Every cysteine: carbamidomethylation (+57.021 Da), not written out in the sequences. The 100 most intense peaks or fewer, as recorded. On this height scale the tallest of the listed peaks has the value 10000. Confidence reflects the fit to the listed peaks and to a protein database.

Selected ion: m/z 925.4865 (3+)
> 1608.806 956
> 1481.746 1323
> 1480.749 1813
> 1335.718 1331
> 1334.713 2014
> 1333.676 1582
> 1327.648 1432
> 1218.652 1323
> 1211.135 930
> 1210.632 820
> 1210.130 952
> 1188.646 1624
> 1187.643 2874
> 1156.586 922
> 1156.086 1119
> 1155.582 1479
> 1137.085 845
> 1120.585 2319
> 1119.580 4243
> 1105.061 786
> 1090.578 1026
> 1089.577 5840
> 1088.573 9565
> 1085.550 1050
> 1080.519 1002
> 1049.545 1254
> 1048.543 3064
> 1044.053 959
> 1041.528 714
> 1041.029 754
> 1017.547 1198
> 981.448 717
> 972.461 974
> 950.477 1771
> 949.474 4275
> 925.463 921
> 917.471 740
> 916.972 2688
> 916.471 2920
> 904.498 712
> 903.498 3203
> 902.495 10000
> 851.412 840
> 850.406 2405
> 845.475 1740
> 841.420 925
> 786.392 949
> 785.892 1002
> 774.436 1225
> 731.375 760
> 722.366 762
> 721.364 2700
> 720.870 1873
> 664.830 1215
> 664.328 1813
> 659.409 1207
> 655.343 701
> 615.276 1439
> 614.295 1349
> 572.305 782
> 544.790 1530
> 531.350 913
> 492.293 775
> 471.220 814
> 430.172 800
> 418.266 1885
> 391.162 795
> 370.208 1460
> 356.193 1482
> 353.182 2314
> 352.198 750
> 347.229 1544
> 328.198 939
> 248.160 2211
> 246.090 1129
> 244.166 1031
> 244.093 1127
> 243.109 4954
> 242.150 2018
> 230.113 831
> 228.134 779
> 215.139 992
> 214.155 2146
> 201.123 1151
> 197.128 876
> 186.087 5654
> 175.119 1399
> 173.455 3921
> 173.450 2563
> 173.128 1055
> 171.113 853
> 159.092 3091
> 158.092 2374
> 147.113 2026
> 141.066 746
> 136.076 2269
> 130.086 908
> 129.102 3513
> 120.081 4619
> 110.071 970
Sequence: NAGLDGLDLKDTNIFVWGADQLAVTK
Conf.: 99%
Alternative assignments: none close
Modified residues: none
Elemental formula: C124H196N32O40
Theoretical neutral mass: 2773.4287 Da
Intensity explained: 56%
Bond coverage: 17 of 25
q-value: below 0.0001
From protein: Large ribosomal subunit protein uL10 (rplJ, A0AA86AJS8)
Location: 64-89
Species: Sulfurospirillum multivorans
Measured neutral mass: 2773.438 Da
Order taken from the database: N1-A2, G6-N13
Fragment ions: 902.50 [y9]; 1088.57 [y10]; 1089.58 [y10+i]; 186.09 [b2]; 243.11 [b3]; 120.08 [immonium F]; 129.10 [y1-H2O]; 903.50 [y9+i]; 159.09 [immonium W]; 1187.64 [y11]; 158.09 [a2]; 248.16 [y2]; 214.16 [int QL-CO]; 147.11 [y1]; 242.15 [int QL]; 1334.71 [y12]; 418.27 [y4]; 720.87 [b14(2+)]; 664.33 [b13(2+)]; 845.48 [y8]; 1188.65 [y11+i]; 347.23 [y3]; 544.79 [y10(2+)]; 356.19 [b4]; 1327.65 [b13]; 1335.72 [y12+i]; 774.44 [y7]; 664.83 [b13(2+)+i]; 659.41 [y6]; 201.12 [y4-NH3(2+)]; 244.09 [int DQ]; 1090.58 [y10+2i]; 785.89 [b15-NH3(2+)]; 1210.13 [y22(2+)]; 786.39 [b15-NH3(2+)+i]; 328.20 [a4]; 1211.14 [y22(2+)+2i]; 531.35 [y5]; 130.09 [y1-NH3]; 171.11 [int GL]; 1210.63 [y22(2+)+i]; 471.22 [b5]; 430.17 [int WGAD]; 228.13 [int NI]; 904.50 [y9+2i]

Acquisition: Species listed for the study: Sulfurospirillum multivorans and Sulfurospirillum cavolei NBRC 109482. The sample: material: cells; extract: crude extract, short SDS gel cleanup. Protein digestion was performed with trypsin. Instrument: Orbitrap Fusion; fragmentation: HCD.